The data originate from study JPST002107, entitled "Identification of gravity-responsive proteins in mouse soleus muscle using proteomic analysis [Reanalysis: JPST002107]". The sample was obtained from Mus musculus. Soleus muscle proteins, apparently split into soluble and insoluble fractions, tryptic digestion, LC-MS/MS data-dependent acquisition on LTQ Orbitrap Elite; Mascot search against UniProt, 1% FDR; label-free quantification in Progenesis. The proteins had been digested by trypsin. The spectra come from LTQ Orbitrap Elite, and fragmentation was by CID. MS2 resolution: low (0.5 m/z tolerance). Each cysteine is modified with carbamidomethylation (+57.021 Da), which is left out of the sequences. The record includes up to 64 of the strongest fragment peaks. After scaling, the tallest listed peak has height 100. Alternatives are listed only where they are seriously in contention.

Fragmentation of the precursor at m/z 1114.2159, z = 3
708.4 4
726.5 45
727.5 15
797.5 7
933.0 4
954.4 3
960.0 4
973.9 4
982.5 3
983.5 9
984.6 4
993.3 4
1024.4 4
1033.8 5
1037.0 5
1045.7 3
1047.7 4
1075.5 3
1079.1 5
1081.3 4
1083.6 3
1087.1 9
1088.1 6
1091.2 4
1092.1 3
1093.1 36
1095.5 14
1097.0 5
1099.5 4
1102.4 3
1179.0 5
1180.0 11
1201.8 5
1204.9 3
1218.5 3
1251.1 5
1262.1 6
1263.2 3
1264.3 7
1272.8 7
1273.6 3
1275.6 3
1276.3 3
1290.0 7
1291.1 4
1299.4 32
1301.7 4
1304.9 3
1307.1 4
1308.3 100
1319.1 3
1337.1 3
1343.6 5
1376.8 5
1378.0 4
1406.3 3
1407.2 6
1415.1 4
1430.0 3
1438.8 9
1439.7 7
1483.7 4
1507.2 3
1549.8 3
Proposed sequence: M[Oxidation]IMTNPIATGKDPTFDTITYEWAPPGVTQK with an M+1 precursor (possible, 60%) or M[Oxidation]IMTN[Deamidated]PIATGKDPTFDTITYEWAPPGVTQK (unlikely, 15%) or MIM[Oxidation]TN[Deamidated]PIATGKDPTFDTITYEWAPPGVTQK (unlikely, 10%) or something unlisted (unlikely, 15%)
Protein match: LIM and cysteine-rich domains protein 1 (Lmcd1, Q8VEE1) | Residues: 99-128 | Neutral mass: 3339.626 Da (M+1 peak)
Annotation (top candidate): 726.5 y7, 727.5 y7 iso1, 797.5 y8, 983.5 y9, 984.6 y9 iso1, 1083.6 y19 2+, 1095.5 y10-NH3, 1275.6 y11, 1376.8 y12, 1378.0 y12 iso1